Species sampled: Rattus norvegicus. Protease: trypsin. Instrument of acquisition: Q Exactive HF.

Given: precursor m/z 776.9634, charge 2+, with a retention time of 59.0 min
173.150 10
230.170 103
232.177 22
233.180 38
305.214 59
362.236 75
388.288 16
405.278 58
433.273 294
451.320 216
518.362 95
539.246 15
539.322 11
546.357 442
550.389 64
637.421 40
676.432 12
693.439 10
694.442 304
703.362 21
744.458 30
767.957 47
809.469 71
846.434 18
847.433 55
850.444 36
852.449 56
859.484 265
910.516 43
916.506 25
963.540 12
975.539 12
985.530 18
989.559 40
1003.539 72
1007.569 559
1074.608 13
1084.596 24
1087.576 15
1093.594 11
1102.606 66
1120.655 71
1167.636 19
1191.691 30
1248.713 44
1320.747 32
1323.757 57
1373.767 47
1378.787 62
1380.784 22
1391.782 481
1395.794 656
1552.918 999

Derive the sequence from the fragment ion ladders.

At charge 2+, a precursor m/z of 776.9634 gives a neutral mass of 1551.912 Da.

Here is the y series, read from the C-terminus and starting from water plus a proton (19.018):
y1 451.320: +432.302 = K(+304.21)
y2 550.389: +99.069 = V
y3 637.421: +87.032 = S
y4 694.442: +57.021 = G
y5 809.469: +115.027 = D
y6 910.516: +101.047 = T
y7 1007.569: +97.053 = P
y8 1120.655: +113.086 = L/I
y9 1191.691: +71.036 = A
Step from the final y ion to the whole peptide (MH+): 361.23 = G with the terminal +304.21

b fragments, read from the N-terminus, starting with one proton (1.007):
b1 362.236: +361.229 = G with the terminal +304.21
b2 433.273: +71.037 = A
b3 546.357: +113.084 = L/I
b5 744.458: +198.101 = a gap (could be P + T, in either order)
b6 859.484: +115.026 = D
b7 916.506: +57.022 = G
b8 1003.539: +87.033 = S
b9 1102.606: +99.067 = V
Step from the final b ion to the whole peptide (MH+ - H2O): 432.30 = K(+304.21)

It matches [+304.2071]-GALPTDGSVK[+304.2071], which is 1551.912 Da by calculation. The steps do not tell L from I, so the letters chosen there are not shown by the ladders.

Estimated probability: 99%
Assignments: 451.32 (y1), 550.39 (y2), 637.42 (y3), 694.44 (y4), 809.47 (y5), 910.52 (y6), 1007.57 (y7), 1120.66 (y8), 1191.69 (y9), 362.24 (b1), 433.27 (b2), 546.36 (b3), 744.46 (b5), 859.48 (b6), 916.51 (b7), 1003.54 (b8), 1102.61 (b9), 676.43 (y4-18), 989.56 (y7-18), 985.53 (b8-18), 1084.60 (b9-18), 405.28 (a2), 518.36 (a3), 975.54 (a8), 1074.61 (a9), 767.96 (precursor-18(2+)), 1552.92 (precursor), 305.21 (whole tag)